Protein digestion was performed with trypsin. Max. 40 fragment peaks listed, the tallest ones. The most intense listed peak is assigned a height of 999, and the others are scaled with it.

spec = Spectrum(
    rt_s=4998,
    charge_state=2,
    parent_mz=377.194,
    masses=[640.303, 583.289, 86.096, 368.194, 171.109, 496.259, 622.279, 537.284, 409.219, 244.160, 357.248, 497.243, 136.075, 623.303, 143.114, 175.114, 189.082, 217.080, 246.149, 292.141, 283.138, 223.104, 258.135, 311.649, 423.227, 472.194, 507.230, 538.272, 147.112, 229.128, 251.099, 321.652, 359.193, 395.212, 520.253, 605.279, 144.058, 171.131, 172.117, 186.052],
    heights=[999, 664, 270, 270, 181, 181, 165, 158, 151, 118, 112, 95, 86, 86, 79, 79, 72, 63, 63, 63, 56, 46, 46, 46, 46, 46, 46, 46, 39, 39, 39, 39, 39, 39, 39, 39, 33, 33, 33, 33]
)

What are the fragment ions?
y1 +R 175.114; y2 +A 246.149; y3 +Y 409.219; y4 +S 496.259; y5 +S 583.289; y5++ 292.141; y6 +G 640.303; b2 +LG 171.109; b3 +S 258.135; y2-NH3 229.128; y5-H2O++ 283.138; y6-H2O 622.279; y6-H2O++ 311.649; a2 143.114; precursor-H2O++ 368.194; int. SY-CO 223.104; int. SY 251.099; immonium L/I 86.096; immonium Y 136.075

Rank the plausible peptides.
LGSSYAR (secure)

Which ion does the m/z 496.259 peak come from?
Ion: y4. m/z: 496.259. Corresponds to the last 4 residues (SYAR), charge 1+.